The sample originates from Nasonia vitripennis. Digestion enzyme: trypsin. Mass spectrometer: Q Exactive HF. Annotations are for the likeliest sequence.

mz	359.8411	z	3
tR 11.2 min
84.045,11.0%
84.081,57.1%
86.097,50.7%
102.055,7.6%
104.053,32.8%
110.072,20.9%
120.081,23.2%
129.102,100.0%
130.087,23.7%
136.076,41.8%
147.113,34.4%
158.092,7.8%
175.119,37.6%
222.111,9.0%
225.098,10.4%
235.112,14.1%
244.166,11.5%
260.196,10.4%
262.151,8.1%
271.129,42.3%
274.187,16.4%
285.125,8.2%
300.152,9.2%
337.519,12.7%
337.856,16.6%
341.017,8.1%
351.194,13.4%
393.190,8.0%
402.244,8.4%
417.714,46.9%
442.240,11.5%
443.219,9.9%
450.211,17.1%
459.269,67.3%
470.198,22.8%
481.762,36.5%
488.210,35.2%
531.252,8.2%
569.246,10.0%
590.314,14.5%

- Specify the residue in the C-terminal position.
  Residue: arginine (R).

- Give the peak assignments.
  84.045,imm(E-H2O)
102.055,a(1)
104.053,imm(M)
158.092,y(1)-NH3
175.119,y(1)
274.187,y(2)
402.244,y(3)
442.240,y(4)-NH3
459.269,y(4)
470.198,b(4)-H2O
488.210,b(4)
590.314,y(5)

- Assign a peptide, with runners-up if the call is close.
  ERDSMGQVR
Probability: 99%
Runners-up: none close

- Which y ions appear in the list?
  y1, y2, y3, y4 and y5.